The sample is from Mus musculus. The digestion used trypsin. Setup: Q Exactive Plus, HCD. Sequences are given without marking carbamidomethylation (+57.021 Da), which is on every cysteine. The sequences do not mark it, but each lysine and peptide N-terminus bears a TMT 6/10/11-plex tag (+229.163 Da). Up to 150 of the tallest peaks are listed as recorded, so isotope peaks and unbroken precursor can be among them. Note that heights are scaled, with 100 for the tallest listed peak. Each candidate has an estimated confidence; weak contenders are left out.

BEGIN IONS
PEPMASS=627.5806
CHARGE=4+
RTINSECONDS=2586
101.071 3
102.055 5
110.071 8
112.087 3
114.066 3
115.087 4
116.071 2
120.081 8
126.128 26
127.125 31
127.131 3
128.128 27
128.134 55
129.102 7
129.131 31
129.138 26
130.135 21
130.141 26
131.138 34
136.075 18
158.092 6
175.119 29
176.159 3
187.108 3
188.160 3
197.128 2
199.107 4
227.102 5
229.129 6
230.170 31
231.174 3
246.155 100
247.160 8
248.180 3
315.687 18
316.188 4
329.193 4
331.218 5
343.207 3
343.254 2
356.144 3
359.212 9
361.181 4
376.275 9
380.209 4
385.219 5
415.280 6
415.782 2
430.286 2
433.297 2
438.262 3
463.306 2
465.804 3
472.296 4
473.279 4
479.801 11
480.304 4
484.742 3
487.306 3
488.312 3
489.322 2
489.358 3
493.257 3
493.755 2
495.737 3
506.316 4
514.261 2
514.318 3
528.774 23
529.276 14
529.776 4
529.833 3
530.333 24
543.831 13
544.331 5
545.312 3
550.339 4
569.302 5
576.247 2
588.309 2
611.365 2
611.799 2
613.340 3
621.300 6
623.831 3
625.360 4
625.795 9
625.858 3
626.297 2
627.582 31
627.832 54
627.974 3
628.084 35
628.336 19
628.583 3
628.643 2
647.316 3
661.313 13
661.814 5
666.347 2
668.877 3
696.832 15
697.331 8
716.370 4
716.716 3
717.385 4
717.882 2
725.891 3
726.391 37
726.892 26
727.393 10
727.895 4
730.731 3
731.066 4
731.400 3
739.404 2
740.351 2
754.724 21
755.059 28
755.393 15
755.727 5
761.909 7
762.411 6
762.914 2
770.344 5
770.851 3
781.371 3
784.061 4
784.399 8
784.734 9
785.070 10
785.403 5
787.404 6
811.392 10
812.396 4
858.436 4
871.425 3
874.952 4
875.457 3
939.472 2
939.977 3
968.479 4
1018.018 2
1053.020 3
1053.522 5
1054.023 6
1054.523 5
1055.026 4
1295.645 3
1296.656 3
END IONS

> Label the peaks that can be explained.
175.119 y1; 246.155 y2; 361.181 y3; 315.687 y5²⁺; 380.209 y6²⁺; 493.257 y8²⁺; 528.774 y9²⁺; 359.212 b1; 472.296 b2; 415.280 b3²⁺; 479.801 b4²⁺; 543.831 b5²⁺; 625.360 b6²⁺; 668.877 b7²⁺; 726.391 b8²⁺; 761.909 b9²⁺; 874.952 b11²⁺; 939.472 b12²⁺; 754.724 b15³⁺; 158.092 y1-NH3; 229.129 y2-NH3; 613.340 y5-NH3; 871.425 y7-NH3; 968.479 y8-NH3; 484.742 y8-NH3²⁺; 717.385 b8-H2O²⁺; 331.218 a1; 627.582 parent⁴⁺; 199.107 int PE-CO; 227.102 int PE; 356.144 int PEE; 385.219 int IRD; 487.306 int KE; 514.261 int EIRD; 740.351 int PEEIRD; 101.071 Imm-Q; 102.055 Imm-E; 112.087 Imm-R-NH3; 136.075 Imm-Y; 230.170 tag ion; 126.128 tag reporter; 127.125 tag reporter; 127.131 tag reporter; 128.128 tag reporter; 128.134 tag reporter; 129.131 tag reporter; 129.138 tag reporter; 130.135 tag reporter; 130.141 tag reporter; 131.138 tag reporter; 231.174 tag ion 13C; 247.160 y2 13C; 316.188 y5²⁺ 13C; 415.782 b3²⁺ 13C; 480.304 b4²⁺ 13C; 493.755 y8²⁺ 13C; 529.276 y9²⁺ 13C; 529.776 y9²⁺ 13C2; 544.331 b5²⁺ 13C; 625.858 b6²⁺ 13C; 627.832 parent⁴⁺ 13C; 628.084 parent⁴⁺ 13C2; 628.336 parent⁴⁺ 13C3; 717.882 b8-H2O²⁺ 13C; 726.892 b8²⁺ 13C; 727.393 b8²⁺ 13C2; 727.895 b8²⁺ 13C3; 755.059 b15³⁺ 13C; 755.393 b15³⁺ 13C2; 755.727 b15³⁺ 13C3; 762.411 b9²⁺ 13C; 762.914 b9²⁺ 13C2; 875.457 b11²⁺ 13C; 939.977 b12²⁺ 13C

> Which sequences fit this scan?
{"ELKEQYSDAPEEIRDAR": 0.99}

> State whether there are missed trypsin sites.
2 in total, after K3 and R14.

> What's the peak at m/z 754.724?
That peak, m/z 754.724, is b15³⁺: the first 15 residues (ELKEQYSDAPEEIRD), charge 3+.